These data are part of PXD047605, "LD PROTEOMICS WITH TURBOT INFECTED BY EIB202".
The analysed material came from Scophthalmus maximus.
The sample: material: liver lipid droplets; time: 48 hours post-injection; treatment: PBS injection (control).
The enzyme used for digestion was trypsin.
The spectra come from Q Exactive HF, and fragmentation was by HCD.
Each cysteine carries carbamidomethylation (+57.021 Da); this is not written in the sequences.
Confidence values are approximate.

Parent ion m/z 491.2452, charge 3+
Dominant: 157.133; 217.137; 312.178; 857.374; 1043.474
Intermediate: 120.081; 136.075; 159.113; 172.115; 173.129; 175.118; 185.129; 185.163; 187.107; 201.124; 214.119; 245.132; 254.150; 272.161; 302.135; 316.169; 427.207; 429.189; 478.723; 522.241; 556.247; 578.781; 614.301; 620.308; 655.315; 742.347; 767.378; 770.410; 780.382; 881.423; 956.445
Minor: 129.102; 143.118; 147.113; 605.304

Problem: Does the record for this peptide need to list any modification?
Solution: No, none to report.

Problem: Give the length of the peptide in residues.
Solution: Peptide length = 13 residues.

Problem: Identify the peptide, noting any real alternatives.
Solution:
  MIALSVDSVEDHR - 0.99

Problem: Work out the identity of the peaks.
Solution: 157.133 internal IA-CO; 159.113 internal SV-CO; 173.129 internal LS-CO; 175.118 y1; 185.129 internal IA; 187.107 internal SV; 201.124 internal LS; 217.137 a2; 245.132 b2; 254.150 internal ALS-H2O; 272.161 internal ALS; 302.135 internal SVD; 312.178 y2; 316.169 b3; 427.207 y3; 429.189 y7++; 478.723 y8++; 522.241 y9++; 556.247 y4; 578.781 y10++; 614.301 y11++; 655.315 y5; 742.347 y6; 857.374 y7; 956.445 y8; 1043.474 y9

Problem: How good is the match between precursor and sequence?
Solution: The theoretical m/z is 491.2452, which gives an error of +0.1 ppm.

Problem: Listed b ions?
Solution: b2 and b3.

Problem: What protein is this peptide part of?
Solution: Peroxiredoxin-6 (Prx6, D8X0S5), residues 67 to 79; it is shared, with other genes numbering 1.

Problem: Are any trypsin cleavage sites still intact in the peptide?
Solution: None were missed.